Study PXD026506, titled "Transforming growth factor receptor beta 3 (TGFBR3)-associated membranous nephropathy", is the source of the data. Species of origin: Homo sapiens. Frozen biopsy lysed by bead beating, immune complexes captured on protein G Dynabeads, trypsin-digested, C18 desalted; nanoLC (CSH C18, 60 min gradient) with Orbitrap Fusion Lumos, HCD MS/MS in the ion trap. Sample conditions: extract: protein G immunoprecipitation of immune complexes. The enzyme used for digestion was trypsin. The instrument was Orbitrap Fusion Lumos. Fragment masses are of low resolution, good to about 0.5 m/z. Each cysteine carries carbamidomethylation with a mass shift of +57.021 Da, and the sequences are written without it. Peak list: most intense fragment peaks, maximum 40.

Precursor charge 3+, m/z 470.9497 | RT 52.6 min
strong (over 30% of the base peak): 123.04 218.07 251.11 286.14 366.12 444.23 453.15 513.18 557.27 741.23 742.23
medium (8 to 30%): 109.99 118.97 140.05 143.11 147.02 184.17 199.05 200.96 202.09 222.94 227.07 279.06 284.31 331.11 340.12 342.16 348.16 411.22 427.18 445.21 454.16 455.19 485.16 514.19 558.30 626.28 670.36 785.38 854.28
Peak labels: 147.02 y1 +K | 218.07 y2 +A | 331.11 y3 +L | 444.23 y4 +L | 557.27 y5 +L | 670.36 y6 +I | 785.38 y7 +D | 251.11 b2 +HL | 366.12 b3 +D | 513.18 b4 +F | 626.28 b5 +L | 741.23 b6 +D | 854.28 b7 +I | 427.18 y4-17 | 348.16 b3-18 | 485.16 a4 | 109.99 immonium H | 445.21 y4 isotope | 514.19 b4 isotope | 558.30 y5 isotope | 742.23 b6 isotope
Best match: HLDFLDILLLAK 99%
Mods: none; Formula: C68H111N15O17; Theoretical neutral mass: 1409.8282 Da; Cleavages seen: 10 of 11; Measured neutral mass: 1409.827 Da; Order taken from the database: H1-L2